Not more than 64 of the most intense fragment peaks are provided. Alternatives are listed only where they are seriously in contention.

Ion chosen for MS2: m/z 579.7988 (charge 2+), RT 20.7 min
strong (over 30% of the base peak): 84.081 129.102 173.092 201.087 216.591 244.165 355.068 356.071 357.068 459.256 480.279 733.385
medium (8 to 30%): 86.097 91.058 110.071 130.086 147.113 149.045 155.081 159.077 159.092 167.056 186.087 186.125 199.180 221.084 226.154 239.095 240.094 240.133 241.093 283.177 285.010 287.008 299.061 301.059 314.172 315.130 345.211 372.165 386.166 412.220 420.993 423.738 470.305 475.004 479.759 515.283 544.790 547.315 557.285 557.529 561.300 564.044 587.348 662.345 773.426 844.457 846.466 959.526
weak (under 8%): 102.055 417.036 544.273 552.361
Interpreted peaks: 147.113 (y1 +K) | 459.256 (y4 +PSQ) | 587.348 (y5 +K) | 773.426 (y6 +W) | 844.457 (y7 +A) | 479.759 (y8²⁺ +N) | 544.273 (y9²⁺ +E) | 201.087 (b2 +AE) | 315.130 (b3 +N) | 386.166 (b4 +A) | 129.102 (y1-H2O) | 130.086 (y1-NH3) | 173.092 (a2) | 372.165 (internal NAW) | 84.081 (immonium K-NH3) | 102.055 (immonium E) | 159.092 (immonium W)
Top hit: AENAWKPSQK (99%)
Modified residues: none | Elemental formula: C51H79N15O16 | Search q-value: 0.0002 | Protein: Eukaryotic translation initiation factor 4 gamma 3 (Eif4g3, Q80XI3) | Residues: 724-733 | Taxon: Mus musculus | Measured neutral mass: 1157.583 Da

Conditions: Material from Mus musculus was analysed. Cleaved with trypsin. MS2 spectra: HCD, acquired on Q Exactive HF-X.